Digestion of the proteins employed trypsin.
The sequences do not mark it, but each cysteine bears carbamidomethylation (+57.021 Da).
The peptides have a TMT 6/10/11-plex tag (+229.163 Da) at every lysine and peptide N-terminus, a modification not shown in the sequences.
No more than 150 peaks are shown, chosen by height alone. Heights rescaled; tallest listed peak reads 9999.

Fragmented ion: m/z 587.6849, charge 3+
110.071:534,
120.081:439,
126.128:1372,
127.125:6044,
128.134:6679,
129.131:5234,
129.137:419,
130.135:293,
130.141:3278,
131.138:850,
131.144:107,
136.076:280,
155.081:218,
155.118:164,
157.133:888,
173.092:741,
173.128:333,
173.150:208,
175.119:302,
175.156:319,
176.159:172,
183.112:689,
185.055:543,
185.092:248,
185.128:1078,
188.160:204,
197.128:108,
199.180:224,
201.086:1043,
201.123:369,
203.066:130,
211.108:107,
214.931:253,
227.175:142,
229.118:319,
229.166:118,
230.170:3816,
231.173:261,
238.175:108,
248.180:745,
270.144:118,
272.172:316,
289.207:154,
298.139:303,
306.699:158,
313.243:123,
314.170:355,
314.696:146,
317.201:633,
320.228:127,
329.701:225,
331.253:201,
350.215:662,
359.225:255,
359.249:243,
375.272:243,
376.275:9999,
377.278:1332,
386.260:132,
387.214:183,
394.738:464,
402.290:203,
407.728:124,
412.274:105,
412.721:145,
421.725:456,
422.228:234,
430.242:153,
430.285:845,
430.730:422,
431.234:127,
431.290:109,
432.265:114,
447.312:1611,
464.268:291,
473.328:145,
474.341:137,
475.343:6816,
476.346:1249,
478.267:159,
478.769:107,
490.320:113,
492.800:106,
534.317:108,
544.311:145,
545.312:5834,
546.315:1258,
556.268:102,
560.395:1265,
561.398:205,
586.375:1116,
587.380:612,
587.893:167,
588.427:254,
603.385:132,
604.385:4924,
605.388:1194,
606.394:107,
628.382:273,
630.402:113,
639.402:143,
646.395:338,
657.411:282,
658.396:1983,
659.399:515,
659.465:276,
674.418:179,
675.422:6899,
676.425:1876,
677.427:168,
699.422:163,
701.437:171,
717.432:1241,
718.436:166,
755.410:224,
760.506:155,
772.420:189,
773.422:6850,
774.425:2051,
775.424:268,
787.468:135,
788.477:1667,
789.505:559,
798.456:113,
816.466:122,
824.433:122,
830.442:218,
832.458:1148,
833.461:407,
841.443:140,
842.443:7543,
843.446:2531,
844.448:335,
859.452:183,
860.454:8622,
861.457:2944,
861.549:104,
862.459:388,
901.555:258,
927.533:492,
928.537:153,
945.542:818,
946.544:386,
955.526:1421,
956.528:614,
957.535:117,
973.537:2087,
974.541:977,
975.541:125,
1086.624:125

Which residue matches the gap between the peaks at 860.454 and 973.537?
Gap: 113.083 | Match: leucine or isoleucine (L/I) | Residue mass: 113.084

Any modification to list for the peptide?
No.

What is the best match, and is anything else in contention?
SLDLDSIIAEVK
Conf.: high
Runners-up: nothing close

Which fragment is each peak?
126.13 reporter | 127.13 reporter | 128.13 reporter | 129.13 reporter | 129.14 reporter | 130.14 reporter | 130.14 reporter | 131.14 reporter | 131.14 reporter | 157.13 int IA-CO | 173.09 int AE-CO | 173.13 int SI-CO | 183.11 int SI-H2O | 185.06 int DS-H2O | 185.13 int IA | 199.18 int II-CO | 201.09 int AE | 201.12 int SI | 203.07 int DS | 227.18 int II | 229.12 int LD | 230.17 cleaved tag | 231.17 cleaved tag 13C | 238.18 y2++ | 289.21 a1 | 314.17 int IAE | 317.20 b1 | 329.70 y4-NH3++ | 359.25 y1-NH3 | 376.28 y1 | 377.28 y1 13C | 402.29 a2 | 412.27 b2-H2O | 430.29 b2 | 431.29 b2 13C | 475.34 y2 | 476.35 y2 13C | 545.31 b3 | 546.32 b3 13C | 586.38 y3-H2O | 587.38 y3-H2O 13C | 604.39 y3 | 605.39 y3 13C | 606.39 y3 13C2 | 630.40 a4 | 657.41 y4-H2O | 658.40 b4 | 659.40 b4 13C | 675.42 y4 | 676.43 y4 13C | 677.43 y4 13C2 | 755.41 b5-H2O | 773.42 b5 | 774.43 b5 13C | 775.42 b5 13C2 | 832.46 a6 | 833.46 a6 13C | 842.44 b6-H2O | 843.45 b6-H2O 13C | 844.45 b6-H2O 13C2 | 860.45 b6 | 861.46 b6 13C | 862.46 b6 13C2 | 945.54 a7 | 946.54 a7 13C | 955.53 b7-H2O | 956.53 b7-H2O 13C | 957.54 b7-H2O 13C2 | 973.54 b7 | 974.54 b7 13C | 975.54 b7 13C2 | 1086.62 b8
Probably co-isolated: TTLTAAITTVLAK, 3+, precursor 588.04. Ions: 432.27 b2 | 447.31 y2 | 560.40 y3 | 646.40 b4 | 659.47 y4 | 717.43 b5 | 760.51 y5 | 901.56 b7